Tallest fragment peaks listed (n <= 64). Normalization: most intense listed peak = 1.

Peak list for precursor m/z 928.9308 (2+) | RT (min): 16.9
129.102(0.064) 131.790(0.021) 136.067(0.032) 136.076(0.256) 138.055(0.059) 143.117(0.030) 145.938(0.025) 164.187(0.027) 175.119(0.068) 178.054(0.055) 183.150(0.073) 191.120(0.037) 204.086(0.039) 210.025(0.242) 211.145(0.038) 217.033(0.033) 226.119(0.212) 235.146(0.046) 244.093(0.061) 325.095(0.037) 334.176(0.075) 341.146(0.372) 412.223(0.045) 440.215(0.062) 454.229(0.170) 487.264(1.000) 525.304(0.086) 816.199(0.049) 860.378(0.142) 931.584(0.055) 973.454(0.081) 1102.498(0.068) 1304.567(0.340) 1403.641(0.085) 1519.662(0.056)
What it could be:
1. LPQDVSDEIEEDPTGGR (confidence 0.99)
Molecular formula: C76H121N21O33
Monoisotopic mass: 1855.8436 Da
Error: +1.9 ppm
Matched intensity: 67%
Bonds covered: 8 of 16
Neutral mass: 1855.847 Da
Order not shown by the fragments: L1-P2, Q3-D4, S6-D7, E10-D12, P13-G16
What each peak is: y1 (175.119), y5 (487.264), y8 (860.378), y9 (973.454), y10 (1102.498), y12 (1304.567), y13 (1403.641), b2 (211.145), b4 (454.229), a2 (183.150), internal PQ (226.119), internal QD (244.093), internal PQD (341.146), internal PQDV (440.215)

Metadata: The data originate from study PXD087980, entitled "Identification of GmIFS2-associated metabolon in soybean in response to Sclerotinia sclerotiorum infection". The sample comes from Glycine max. Sample details: strain: Williams 82; material: stem; genotype: GmIFS2-YFP transgenic; treatment: Sclerotinia sclerotiorum infection; extract: anti-GFP co-immunoprecipitation. Protease: trypsin. Data were collected on Q Exactive.